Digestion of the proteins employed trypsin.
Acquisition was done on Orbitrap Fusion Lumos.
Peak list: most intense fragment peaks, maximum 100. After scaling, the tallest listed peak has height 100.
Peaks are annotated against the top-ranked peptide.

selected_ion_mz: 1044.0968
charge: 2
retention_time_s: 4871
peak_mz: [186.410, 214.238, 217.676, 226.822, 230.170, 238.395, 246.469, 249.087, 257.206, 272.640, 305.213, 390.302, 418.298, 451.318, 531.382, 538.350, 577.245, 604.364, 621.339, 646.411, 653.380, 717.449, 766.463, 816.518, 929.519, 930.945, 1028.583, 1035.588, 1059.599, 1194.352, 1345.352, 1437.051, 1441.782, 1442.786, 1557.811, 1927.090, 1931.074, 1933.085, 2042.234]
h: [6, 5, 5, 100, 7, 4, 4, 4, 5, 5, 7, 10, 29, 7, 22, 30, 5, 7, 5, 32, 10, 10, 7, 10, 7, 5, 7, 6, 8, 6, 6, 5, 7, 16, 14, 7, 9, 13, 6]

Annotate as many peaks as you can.
y1 451.318 | y2 538.350 | y3 653.380 | y4 766.463 | y5 929.519 | y6 1028.583 | y10 1441.782 | b1 418.298 | b2 531.382 | b3 646.411 | b4 717.449 | b5 816.518 | b7 1059.599 | a1 390.302 | precursor-NH3²⁺ 1035.588 | intact tag 305.213

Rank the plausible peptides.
{"[+304.2071]-LIN[+0.9840]AVQDVYLDSK[+304.2071]": 0.99}

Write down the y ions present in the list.
y1, y2, y3, y4, y5, y6 and y10.